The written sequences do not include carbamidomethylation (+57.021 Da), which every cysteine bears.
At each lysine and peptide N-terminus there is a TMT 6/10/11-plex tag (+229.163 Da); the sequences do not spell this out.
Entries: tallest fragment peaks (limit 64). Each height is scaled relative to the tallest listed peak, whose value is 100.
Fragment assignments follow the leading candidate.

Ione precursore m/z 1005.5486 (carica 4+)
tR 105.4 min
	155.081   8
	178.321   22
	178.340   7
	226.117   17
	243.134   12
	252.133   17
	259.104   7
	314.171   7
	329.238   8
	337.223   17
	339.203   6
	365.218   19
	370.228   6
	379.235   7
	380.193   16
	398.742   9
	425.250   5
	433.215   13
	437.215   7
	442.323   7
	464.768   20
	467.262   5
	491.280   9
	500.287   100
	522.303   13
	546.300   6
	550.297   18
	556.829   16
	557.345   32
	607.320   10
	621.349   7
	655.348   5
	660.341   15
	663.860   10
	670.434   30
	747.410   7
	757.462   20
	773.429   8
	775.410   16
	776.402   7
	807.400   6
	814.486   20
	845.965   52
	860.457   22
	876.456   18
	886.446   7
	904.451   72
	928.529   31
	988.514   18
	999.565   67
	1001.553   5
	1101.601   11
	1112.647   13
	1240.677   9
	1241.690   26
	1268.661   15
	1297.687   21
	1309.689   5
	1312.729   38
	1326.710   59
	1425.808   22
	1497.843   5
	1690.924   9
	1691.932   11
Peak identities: 433.215 = y4; 546.300 = y5 +L; 660.341 = y6 +N; 773.429 = y7 +L; 860.457 = y8 +S; 988.514 = y9 +Q; 1101.601 = y10 +L; 1326.710 = y12 +PQ; 663.860 = y12^2; 1690.924 = y16; 845.965 = y16^2; 1297.687 = y26^2; 329.238 = b1 +V; 442.323 = b2 +L; 557.345 = b3 +D; 670.434 = b4 +L; 757.462 = b5 +S; 814.486 = b6 +G; 928.529 = b7 +N; 999.565 = b8 +A; 1112.647 = b9 +L; 1241.690 = b10 +E; 1312.729 = b11 +A; 1425.808 = b12 +L; 1309.689 = y12-NH3; 655.348 = y12-NH3^2; 155.081 = int PG; 226.117 = int PQ; 243.134 = int LE; 252.133 = int PPG; 259.104 = int SGN; 314.171 = int ALE; 339.203 = int LPQ; 365.218 = int LPPG; 379.235 = int ALPP; 380.193 = int PPGQ; 437.215 = int PPGQG; 467.262 = int PQLQ; 550.297 = int PPGQGL; 1691.932 = y16 M+1
Top hit: VLDLSGNALEALPPGQGLGPAEPPGLPQLQSLNLSGNR [99%]
PTMs: only the fixed ones; Share of listed intensity explained: 64%; Stretches of unproven order: P13-E22, P23-L26, P27-Q28, S35-R38

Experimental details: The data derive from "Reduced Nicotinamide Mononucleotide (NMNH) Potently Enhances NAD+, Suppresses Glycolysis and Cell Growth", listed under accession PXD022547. Source species: Homo sapiens. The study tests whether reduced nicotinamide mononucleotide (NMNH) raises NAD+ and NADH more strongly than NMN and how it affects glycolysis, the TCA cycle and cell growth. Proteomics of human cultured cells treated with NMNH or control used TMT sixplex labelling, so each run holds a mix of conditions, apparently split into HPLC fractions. Sample conditions: material: cultured cells. Digest: trypsin. Instrument: Orbitrap Fusion Lumos (fragmentation by HCD).